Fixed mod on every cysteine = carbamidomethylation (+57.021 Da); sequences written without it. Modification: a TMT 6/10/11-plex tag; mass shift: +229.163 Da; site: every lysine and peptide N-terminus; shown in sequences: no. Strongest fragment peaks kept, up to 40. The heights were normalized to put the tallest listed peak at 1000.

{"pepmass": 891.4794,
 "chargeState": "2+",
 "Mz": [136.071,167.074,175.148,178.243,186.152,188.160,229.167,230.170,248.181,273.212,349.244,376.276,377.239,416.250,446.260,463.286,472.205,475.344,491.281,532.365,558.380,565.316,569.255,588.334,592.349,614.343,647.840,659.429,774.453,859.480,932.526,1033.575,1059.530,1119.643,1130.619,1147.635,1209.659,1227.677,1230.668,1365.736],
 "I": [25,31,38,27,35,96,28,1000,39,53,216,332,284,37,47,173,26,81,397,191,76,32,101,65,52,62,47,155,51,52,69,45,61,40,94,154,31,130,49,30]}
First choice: FNPPTGTDTM(ox)VK
Reliability: confident, 99%
Explained intensity: 75%; Cleavages seen: 6 of 11; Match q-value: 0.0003; Protein match: Nuclear pore complex protein Nup98-Nup96 (NUP98, P52948); Protein positions: 164-175; Species: Homo sapiens
Labelled peaks: 376.276 -> y1 | 475.344 -> y2 | 377.239 -> b1 | 491.281 -> b2 | 588.334 -> b3 | 1059.530 -> b8 | 558.380 -> y3-64 | 659.429 -> y4-64 | 774.453 -> y5-64 | 932.526 -> y7-64 | 1033.575 -> y8-64 | 1130.619 -> y9-64 | 1227.677 -> y10-64 | 349.244 -> a1 | 463.286 -> a2 | 859.480 -> p-64^2 | 472.205 -> int PTGTD | 569.255 -> int PPTGTD | 230.170 -> whole tag

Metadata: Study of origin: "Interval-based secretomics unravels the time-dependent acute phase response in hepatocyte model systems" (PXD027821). Species sampled: Homo sapiens. Conditions of this sample: material: secretome (cell culture supernatant). Cleavage enzyme: trypsin. Acquisition was done on Q Exactive.